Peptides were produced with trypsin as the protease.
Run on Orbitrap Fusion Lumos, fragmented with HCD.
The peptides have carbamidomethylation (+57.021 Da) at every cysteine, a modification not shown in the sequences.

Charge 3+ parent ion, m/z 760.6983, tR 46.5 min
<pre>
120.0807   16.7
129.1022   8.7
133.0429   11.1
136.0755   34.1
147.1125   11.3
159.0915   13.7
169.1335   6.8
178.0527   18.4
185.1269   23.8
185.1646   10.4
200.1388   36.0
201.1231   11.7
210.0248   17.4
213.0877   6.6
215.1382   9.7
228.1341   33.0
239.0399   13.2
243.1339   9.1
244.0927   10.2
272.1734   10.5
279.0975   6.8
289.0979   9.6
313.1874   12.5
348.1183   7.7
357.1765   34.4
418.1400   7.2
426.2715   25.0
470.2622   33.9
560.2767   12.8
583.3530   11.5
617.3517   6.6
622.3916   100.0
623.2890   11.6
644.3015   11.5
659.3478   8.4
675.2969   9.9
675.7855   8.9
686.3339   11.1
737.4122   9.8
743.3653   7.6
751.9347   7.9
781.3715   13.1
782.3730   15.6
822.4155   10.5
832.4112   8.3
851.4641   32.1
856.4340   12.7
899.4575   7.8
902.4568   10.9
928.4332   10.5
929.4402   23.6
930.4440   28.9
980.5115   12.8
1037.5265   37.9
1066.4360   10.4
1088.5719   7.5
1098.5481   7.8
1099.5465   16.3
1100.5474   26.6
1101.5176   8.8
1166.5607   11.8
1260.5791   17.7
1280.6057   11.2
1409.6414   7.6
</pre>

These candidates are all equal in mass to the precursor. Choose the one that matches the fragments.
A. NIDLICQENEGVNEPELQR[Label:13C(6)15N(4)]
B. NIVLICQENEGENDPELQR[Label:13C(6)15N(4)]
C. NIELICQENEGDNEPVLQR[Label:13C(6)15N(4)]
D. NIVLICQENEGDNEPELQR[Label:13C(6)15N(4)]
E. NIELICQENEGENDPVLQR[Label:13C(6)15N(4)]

E, peptide NIELICQENEGENDPVLQR[Label:13C(6)15N(4)]. Looking at matched b and y ions, we get 4 for A, 4 for B, 14 for C, 4 for D and 16 for E.

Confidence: confident, 99%
Matched peaks: Imm-C(cam) (133.0429) | y1+ (185.1269) | a2+ (200.1388) | internal DP (213.0877) | internal IE-CO (215.1382) | b2+ (228.1341) | internal IE (243.1339) | internal EN (244.0927) | internal CQ (289.0979) | y2+ (313.1874) | b3+ (357.1765) | internal CQE (418.1400) | y3+ (426.2715) | b4+ (470.2622) | b5+ (583.3530) | y5+ (622.3916) | y6+ (737.4122) | b6+ (743.3653) | y7+ (851.4641) | y8+ (980.5115) | y9+ (1037.5265) | y10+ (1166.5607) | y11+ (1280.6057) | y12+ (1409.6414)